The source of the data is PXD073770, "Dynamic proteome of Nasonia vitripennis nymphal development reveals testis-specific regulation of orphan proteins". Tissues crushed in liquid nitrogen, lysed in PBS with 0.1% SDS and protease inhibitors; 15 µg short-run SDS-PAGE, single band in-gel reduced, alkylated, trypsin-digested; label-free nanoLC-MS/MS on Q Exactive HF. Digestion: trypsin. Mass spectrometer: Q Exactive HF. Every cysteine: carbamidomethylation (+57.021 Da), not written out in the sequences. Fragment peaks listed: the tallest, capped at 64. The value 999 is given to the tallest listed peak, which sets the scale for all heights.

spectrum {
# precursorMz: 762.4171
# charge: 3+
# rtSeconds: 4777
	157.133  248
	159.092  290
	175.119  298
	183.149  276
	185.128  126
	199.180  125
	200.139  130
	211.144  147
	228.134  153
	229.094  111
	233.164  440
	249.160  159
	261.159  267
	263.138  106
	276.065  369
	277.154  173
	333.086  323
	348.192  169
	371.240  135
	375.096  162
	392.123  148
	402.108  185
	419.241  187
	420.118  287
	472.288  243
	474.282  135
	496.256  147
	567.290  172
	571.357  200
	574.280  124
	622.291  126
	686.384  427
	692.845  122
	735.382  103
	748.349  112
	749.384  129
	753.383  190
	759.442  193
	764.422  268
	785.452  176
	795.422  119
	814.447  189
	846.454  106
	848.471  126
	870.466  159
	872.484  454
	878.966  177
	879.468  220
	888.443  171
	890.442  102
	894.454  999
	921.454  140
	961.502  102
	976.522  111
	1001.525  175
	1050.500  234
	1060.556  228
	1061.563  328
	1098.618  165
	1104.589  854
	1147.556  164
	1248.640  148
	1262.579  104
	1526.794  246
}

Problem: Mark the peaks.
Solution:
* 175.119 = y1+
* 371.240 = y3+
* 472.288 = y4+
* 571.357 = y5+
* 686.384 = y6+
* 785.452 = y7+
* 872.484 = y8+
* 1001.525 = y9+
* 1526.794 = y13+
* 261.159 = b2+
* 759.442 = b7+
* 1098.618 = b10+
* 228.134 = y4-NH3++
* 233.164 = a2+
* 159.092 = immonium W

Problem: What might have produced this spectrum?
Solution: IFEAAKVPIEWESVDVTPVR, probability 90%

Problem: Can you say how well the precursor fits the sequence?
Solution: That is an error of +8.4 ppm, since the calculated m/z is 762.4107.

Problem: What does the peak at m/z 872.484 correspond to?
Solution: Peak at m/z 872.484, assigned y8+: the last 8 residues (SVDVTPVR), charge 1+.